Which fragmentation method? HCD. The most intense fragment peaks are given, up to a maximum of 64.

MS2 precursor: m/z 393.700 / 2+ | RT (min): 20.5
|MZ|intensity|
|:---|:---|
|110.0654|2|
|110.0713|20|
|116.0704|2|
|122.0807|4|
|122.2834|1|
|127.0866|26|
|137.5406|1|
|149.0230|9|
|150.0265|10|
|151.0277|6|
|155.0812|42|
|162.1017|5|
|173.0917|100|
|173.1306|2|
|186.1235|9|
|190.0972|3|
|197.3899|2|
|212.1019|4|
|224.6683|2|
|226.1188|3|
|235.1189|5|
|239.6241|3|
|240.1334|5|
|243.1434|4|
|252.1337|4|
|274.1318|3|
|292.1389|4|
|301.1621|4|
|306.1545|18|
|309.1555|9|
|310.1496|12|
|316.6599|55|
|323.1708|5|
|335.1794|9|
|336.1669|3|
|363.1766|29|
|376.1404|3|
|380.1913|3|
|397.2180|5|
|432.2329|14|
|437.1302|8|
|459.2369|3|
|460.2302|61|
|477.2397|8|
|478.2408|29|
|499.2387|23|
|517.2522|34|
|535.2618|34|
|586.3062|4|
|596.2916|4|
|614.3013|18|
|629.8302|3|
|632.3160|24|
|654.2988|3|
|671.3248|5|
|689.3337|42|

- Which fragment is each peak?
  110.0713 (imm H); 127.0866 (a2); 155.0812 (b2); 173.0917 (y2); 212.1019 (internal GPG); 226.1188 (internal GPA); 235.1189 (internal HP); 239.6241 (y5++); 252.1337 (b3); 292.1389 (y3-H2O); 306.1545 (internal PAH); 309.1555 (b4); 310.1496 (y3); 316.6599 (y7++); 323.1708 (internal PGPA); 363.1766 (y4-H2O); 459.2369 (b6-H2O); 460.2302 (internal PGPAH); 477.2397 (b6); 478.2408 (y5); 535.2618 (y6); 586.3062 (a7); 596.2916 (b7-H2O); 614.3013 (b7); 632.3160 (y7); 689.3337 (y8)

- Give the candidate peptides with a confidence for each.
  {"PGPGPAHPG": 0.90}

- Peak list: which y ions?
  y2, y3, y5, y6, y7 and y8.

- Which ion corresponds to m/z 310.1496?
  The ion observed at m/z 310.1496 is y3. It represents the last 3 residues (HPG), charge 1+.